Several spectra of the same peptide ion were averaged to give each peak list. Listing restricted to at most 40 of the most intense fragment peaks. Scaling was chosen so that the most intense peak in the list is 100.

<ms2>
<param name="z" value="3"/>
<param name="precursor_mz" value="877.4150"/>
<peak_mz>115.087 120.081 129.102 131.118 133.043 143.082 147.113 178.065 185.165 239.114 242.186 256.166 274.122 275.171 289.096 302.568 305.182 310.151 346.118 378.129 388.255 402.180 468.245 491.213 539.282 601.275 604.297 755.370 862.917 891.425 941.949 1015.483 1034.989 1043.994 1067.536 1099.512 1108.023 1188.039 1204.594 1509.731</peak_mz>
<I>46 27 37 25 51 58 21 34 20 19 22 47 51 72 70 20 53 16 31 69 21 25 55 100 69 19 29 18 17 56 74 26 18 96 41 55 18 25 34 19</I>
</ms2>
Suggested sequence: [Carbamyl]-VIC[Carbamidomethyl]QGFTGSQGTFHSEQAIAYGTK 99%
PTMs: carbamylation on the N-terminus and carbamidomethylation on C3
Chemical formula: C114H172N32O38S
Monoisotopic mass: 2629.2231 Da
Intensity explained: 72%
Residues the ladder does not order: S9-Q10, G11-F13, S15-I19, G22-T23
Fragment annotation: a1 (115.09) | immonium F (120.08) | y1-18 (129.10) | immonium C(cam) (133.04) | b1 (143.08) | y1 (147.11) | b2 (256.17) | internal IC[Carbamidomethyl] (274.12) | internal C[Carbamidomethyl]Q (289.10) | y3 (305.18) | internal C[Carbamidomethyl]QG (346.12) | internal IC[Carbamidomethyl]Q (402.18) | y4 (468.25) | y5 (539.28) | b5 (601.28) | y14^2 (755.37) | y16^2 (862.92) | y17^2 (891.43) | y18^2 (941.95) | y19^2 (1015.48) | y20-18^2 (1034.99) | y20^2 (1043.99) | y10 (1067.54) | y21-17^2 (1099.51) | y21^2 (1108.02) | y22^2 (1188.04) | y11 (1204.59) | y14 (1509.73)

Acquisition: The sample material stems from Escherichia coli. Dissociation method: HCD.